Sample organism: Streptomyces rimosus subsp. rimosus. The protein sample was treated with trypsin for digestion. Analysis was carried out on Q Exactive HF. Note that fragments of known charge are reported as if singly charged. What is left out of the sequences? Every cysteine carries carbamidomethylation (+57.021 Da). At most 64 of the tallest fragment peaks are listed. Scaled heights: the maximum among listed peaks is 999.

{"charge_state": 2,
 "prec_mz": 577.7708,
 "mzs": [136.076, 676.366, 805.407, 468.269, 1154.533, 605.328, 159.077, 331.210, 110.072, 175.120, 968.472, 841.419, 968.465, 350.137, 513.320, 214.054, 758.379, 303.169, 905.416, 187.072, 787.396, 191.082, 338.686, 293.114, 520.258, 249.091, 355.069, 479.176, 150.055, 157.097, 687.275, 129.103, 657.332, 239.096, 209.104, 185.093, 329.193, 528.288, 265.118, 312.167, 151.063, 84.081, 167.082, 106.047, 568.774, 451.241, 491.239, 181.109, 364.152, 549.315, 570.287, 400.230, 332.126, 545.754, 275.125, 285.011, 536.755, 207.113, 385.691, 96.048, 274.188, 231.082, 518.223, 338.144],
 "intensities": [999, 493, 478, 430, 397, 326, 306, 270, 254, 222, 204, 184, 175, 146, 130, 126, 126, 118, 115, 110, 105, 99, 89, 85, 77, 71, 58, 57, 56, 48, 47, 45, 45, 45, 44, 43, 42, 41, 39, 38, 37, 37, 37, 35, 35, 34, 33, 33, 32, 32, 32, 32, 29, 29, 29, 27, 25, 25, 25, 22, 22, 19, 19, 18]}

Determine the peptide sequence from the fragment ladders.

Precursor record: m/z 577.7708 | charge 2+ | neutral mass 1153.527 Da.

Starting from water plus a proton (19.018), the y series reads from the C-terminus:
y1 175.120: +156.102 = R
y2 274.188: +99.068 = V
y3 331.210: +57.022 = G
y4 468.269: +137.059 = H
y5 605.328: +137.059 = H
y6 676.366: +71.038 = A
y7 805.407: +129.041 = E
y8 968.472: +163.065 = Y
Delta mass, final y ion to intact peptide (MH+): 186.06 = a gap (could be W, or A + D, or E + G, in either order)

Beginning at a proton (1.007), read the b ions from the N-terminus:
b(n) 187.072: +186.065 = a gap (could be W, or A + D, or E + G, in either order)
b(n) 350.137: +163.065 = Y
b(n) 479.176: +129.039 = E
b(n) 687.275: +208.099 = a gap (could be A + H, in either order)

Result: <186.065>YEAHHGVR, incomplete where a mass is shown.

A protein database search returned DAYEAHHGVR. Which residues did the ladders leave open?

Gap 186.065 -> DA (186.064)
Total: 1153.526 Da calculated, 1153.527 Da from the precursor.

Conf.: secure
Peak annotations:
110.072 imm H
129.103 internal GV-CO
136.076 imm Y
157.097 internal GV
159.077 a2
175.120 y1
181.109 internal AH-CO
187.072 b2
209.104 internal AH
265.118 internal YE-CO
274.188 y2
275.125 internal HH
293.114 internal YE
303.169 y5++
331.210 y3
332.126 b3-H2O
338.144 internal EAH
338.686 y6++
350.137 b3
364.152 internal AYE
451.241 y4-NH3
468.269 y4
479.176 b4
520.258 y9++
605.328 y5
676.366 y6
687.275 b6
787.396 y7-H2O
805.407 y7
968.472 y8
1154.533 precursor